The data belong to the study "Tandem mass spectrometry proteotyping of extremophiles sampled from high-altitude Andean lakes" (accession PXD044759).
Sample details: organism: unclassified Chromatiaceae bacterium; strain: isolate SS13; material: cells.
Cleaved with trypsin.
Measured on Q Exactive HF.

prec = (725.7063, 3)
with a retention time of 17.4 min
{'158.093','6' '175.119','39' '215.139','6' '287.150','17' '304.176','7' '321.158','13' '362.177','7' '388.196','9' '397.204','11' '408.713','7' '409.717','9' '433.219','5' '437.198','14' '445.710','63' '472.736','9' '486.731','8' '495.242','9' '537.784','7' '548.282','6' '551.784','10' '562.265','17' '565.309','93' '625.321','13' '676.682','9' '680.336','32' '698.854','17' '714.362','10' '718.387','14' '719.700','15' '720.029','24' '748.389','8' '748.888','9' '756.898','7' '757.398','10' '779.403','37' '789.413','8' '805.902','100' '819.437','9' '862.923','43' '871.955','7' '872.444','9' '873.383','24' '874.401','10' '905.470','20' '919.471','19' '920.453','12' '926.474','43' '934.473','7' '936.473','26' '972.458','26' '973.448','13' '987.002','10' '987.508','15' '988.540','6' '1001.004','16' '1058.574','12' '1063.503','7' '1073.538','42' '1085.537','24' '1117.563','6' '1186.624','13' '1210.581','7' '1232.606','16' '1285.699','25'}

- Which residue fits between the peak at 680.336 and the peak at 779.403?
  A gap of 99.067 fits valine (V), residue mass 99.068.

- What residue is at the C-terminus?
  R, arginine.

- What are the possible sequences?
  FREEGRDVLFFVDNIYR (near certain)

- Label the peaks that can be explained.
  158.093 [y1-NH3], 175.119 [y1], 287.150 [b2-NH3], 304.176 [b2], 321.158 [y2-NH3], 388.196 [b6++], 433.219 [b3], 437.198 [b7-NH3++], 445.710 [b7++], 486.731 [b8-NH3++], 495.242 [b8++], 548.282 [y4-NH3], 551.784 [b9++], 562.265 [b4], 565.309 [y4], 625.321 [b10++], 676.682 [y16+++], 680.336 [y5], 698.854 [b11++], 719.700 [prec-H2O+++], 720.029 [prec-NH3+++], 748.389 [b12++], 748.888 [b12++ iso1], 779.403 [y6], 805.902 [b13++], 862.923 [b14++], 871.955 [y14++], 873.383 [b7-NH3], 919.471 [b15++], 926.474 [y7], 936.473 [y15++], 972.458 [b8-NH3], 1001.004 [b16++], 1073.538 [y8], 1085.537 [b9-NH3], 1186.624 [y9], 1232.606 [b10-NH3], 1285.699 [y10]